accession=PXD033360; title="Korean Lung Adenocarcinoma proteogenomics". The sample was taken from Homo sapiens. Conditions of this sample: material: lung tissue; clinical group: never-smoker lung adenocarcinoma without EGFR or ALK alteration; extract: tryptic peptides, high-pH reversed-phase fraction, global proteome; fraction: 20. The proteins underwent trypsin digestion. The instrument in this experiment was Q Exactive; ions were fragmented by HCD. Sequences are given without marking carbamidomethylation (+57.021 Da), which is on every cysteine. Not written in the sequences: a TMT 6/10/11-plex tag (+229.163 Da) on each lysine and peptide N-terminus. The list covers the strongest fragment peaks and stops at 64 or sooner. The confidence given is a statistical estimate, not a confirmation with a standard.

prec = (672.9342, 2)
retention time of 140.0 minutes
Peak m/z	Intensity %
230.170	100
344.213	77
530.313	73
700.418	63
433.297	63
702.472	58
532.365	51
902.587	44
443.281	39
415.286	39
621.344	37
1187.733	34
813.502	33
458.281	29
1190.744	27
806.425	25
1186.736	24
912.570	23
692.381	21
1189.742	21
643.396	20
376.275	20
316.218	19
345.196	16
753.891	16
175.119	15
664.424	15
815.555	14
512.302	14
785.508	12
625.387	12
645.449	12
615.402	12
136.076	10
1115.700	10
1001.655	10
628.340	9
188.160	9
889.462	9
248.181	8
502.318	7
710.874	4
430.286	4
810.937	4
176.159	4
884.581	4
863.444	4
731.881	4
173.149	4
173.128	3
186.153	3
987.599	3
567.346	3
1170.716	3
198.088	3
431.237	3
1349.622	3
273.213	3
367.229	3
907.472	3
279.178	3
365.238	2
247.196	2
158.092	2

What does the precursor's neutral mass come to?
From (m/z − 1.00728) × 2 we get 1343.854 Da.

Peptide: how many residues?
The peptide has 9 residues.

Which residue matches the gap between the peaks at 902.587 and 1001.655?
Gap: 99.068 | Match: valine (V) | Residue mass: 99.068

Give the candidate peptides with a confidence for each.
NVSIGIVGK
ID confidence: 0.99

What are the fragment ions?
230.170: cleaved tag
316.218: a1+
344.213: b1+
376.275: y1+
415.286: a2+
433.297: y2+
443.281: b2+
502.318: a3+
512.302: b3-H2O+
530.313: b3+
532.365: y3+
615.402: a4+
625.387: b4-H2O+
643.396: b4+
645.449: y4+
664.424: p-NH3++
700.418: b5+
702.472: y5+
785.508: a6+
813.502: b6+
815.555: y6+
884.581: y7-H2O+
902.587: y7+
912.570: b7+
1001.655: y8+

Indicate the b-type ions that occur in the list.
b1, b2, b3, b4, b5, b6 and b7.

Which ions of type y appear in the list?
y1, y2, y3, y4, y5, y6, y7 and y8.

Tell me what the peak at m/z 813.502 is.
The signal at m/z 813.502 corresponds to b6+, namely the first 6 residues (NVSIGI), charge 1+.